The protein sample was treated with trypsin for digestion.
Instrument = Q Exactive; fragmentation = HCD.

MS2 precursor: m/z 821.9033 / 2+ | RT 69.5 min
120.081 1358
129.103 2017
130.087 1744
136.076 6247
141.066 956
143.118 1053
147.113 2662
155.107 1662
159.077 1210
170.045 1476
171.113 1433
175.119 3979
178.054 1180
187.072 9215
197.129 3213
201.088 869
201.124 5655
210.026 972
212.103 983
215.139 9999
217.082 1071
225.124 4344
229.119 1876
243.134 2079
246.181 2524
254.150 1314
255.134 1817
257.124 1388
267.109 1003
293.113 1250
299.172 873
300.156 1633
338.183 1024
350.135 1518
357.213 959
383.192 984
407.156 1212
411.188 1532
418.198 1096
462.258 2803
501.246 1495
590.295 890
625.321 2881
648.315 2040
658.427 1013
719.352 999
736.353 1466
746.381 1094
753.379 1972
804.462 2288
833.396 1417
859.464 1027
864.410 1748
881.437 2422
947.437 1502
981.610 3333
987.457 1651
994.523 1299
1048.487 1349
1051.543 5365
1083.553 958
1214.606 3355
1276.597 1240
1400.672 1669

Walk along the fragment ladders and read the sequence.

The precursor ion (m/z 821.9033, charge 2+) has a neutral mass of 1641.792 Da.

y series, read from the C-terminus, starting from water plus a proton (19.018):
y1 147.113: +128.095 = K
y2 246.181: +99.068 = V
y4 462.258: +216.077 = possibly D + T, or E + S (order not shown)
y5 625.321: +163.063 = Y
y6 753.379: +128.058 = Q
y7 881.437: +128.058 = Q
y8 994.523: +113.086 = L/I
y9 1051.543: +57.020 = G
y10 1214.606: +163.063 = Y
y? 1400.672: +186.066 = possibly W, or A + D, or E + G (order not shown)
Step from the final y ion to the whole peptide (MH+): 242.13 = possibly E + L/I, or K + N (order not shown)

b-ion series, N-terminus onward, starting at 1.007 (a proton):
b2 243.134: +242.127 = possibly E + L/I, or K + N (order not shown)
b3 300.156: +57.022 = G

The complement of y 1214.606 lies 129.04 from b 300.156: E

These singly charged ions give only part of the sequence: <242.127>GEYGLQQY<216.077>VK. Read L as L or I.

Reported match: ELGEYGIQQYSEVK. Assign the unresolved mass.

The gap of 242.127 is EL, calculated 242.127.
The gap of 216.077 is SE, calculated 216.075.
The peptide's calculated mass is 1641.789 Da.

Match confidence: 0.99
Peaks accounted for: 129.10 [y1-H2O], 130.09 [y1-NH3], 136.08 [immonium Y], 143.12 [int(LG-CO)], 147.11 [y1], 159.08 [int(GE-CO)], 171.11 [int(LG)], 187.07 [int(GE)], 201.12 [int(EV-CO)], 215.14 [a2], 217.08 [int(SE)], 225.12 [b2-H2O], 229.12 [int(EV)], 243.13 [b2], 246.18 [y2], 257.12 [int(QQ)], 293.11 [int(EY)], 299.17 [int(GIQ)], 300.16 [b3], 350.14 [int(GEY)], 357.21 [y3-H2O], 407.16 [int(GEYG)], 411.19 [b4-H2O], 462.26 [y4], 625.32 [y5], 736.35 [y6-NH3], 753.38 [y6], 864.41 [y7-NH3], 881.44 [y7], 994.52 [y8], 1051.54 [y9], 1214.61 [y10], 1400.67 [y12]